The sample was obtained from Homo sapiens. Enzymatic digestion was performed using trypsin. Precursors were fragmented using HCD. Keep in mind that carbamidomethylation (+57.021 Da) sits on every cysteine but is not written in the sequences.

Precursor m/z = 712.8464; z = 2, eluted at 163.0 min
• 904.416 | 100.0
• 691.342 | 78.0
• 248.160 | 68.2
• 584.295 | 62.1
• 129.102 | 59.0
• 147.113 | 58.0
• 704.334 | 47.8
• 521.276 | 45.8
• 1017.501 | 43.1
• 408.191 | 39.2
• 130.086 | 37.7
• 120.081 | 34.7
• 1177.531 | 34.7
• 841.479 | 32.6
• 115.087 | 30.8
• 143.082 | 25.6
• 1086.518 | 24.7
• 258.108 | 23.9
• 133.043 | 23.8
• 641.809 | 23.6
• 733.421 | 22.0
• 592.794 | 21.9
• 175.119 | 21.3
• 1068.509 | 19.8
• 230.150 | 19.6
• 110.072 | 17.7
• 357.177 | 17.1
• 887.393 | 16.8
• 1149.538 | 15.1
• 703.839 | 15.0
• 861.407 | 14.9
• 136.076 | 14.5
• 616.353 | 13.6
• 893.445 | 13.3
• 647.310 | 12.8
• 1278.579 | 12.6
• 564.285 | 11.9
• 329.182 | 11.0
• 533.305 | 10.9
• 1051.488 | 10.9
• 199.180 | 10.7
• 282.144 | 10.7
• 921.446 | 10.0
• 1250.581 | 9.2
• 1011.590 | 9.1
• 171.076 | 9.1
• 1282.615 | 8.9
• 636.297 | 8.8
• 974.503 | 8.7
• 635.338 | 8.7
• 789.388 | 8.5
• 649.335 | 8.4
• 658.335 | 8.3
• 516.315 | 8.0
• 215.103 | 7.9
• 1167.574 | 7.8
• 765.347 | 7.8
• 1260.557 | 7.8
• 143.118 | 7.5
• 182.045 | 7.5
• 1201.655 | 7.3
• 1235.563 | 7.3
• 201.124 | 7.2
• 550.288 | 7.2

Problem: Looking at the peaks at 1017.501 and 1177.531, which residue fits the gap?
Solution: The spacing of 160.030 matches cysteine (C) with carbamidomethylation, whose residue mass is 160.031.

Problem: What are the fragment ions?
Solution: 147.113 y1, 248.160 y2, 408.191 y3, 521.276 y4, 636.297 y5, 765.347 y6, 921.446 y7, 1068.509 y8, 1167.574 y9, 584.295 y9++, 1282.615 y10, 641.809 y10++, 143.082 b1, 258.108 b2, 357.177 b3, 789.388 b6, 904.416 b7, 1017.501 b8, 1177.531 b9, 1278.579 b10, 129.102 y1-H2O, 130.086 y1-NH3, 230.150 y2-H2O, 1051.488 y8-NH3, 887.393 b7-NH3, 1260.557 b10-H2O, 115.087 a1, 329.182 a3, 1149.538 a9, 1250.581 a10, 703.839 p-H2O++, 704.334 p-NH3++, 215.103 int. DV, 120.081 imm(F), 133.043 imm(C(cam))

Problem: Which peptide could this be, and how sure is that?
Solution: [Carbamyl]-VDVFREDLCTK
Probability: 0.99

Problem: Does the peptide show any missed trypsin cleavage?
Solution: 1 missed, following R5.

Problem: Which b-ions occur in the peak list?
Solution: b1, b2, b3, b6, b7, b8, b9 and b10.

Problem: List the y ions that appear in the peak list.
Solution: y1, y2, y3, y4, y5, y6, y7, y8, y9 and y10.